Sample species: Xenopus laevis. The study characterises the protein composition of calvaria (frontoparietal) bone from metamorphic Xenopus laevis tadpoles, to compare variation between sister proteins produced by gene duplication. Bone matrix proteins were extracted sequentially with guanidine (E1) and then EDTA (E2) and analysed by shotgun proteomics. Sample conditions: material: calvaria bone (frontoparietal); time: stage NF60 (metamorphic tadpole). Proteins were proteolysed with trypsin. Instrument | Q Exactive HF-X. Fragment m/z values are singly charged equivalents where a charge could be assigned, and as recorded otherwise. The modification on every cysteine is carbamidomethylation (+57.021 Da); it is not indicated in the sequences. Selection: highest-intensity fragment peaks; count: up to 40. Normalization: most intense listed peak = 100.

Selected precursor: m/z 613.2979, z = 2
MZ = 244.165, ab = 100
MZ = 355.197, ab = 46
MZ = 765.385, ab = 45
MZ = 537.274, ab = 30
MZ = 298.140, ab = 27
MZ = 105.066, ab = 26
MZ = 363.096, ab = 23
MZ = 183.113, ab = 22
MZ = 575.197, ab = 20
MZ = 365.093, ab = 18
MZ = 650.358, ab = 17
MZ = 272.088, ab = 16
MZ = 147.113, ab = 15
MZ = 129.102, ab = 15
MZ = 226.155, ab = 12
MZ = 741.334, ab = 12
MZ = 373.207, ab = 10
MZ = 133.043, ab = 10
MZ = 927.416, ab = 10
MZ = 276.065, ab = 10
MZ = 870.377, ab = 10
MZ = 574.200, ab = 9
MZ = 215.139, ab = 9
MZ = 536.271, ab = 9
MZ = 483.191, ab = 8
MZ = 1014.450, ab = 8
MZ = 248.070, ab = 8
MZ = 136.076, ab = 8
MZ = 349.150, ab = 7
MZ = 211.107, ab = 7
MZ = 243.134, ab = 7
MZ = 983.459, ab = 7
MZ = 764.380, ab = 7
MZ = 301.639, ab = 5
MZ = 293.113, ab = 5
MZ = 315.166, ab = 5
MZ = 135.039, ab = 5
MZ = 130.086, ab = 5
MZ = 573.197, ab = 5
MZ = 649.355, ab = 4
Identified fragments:
* 136.076 = imm. Y
* 215.139 = a2
* 243.134 = b2
* 741.334 = y6
* 870.377 = y7
* 983.459 = y8
Possible sequences:
#1 ELLESYMQGR | 0.90
Molecular formula: C52H84N14O18S
Calculated mass: 1224.5809 Da
Error: +0.3 ppm
Matched intensity: 8%
Cleavages seen: 3 of 9
Protein: Prothrombin (f2.S, Q6DFJ5)
Residues: 339-348
Species: Xenopus laevis
Observed mass: 1224.581 Da
Residues the ladder does not order: E1-L2, S5-R10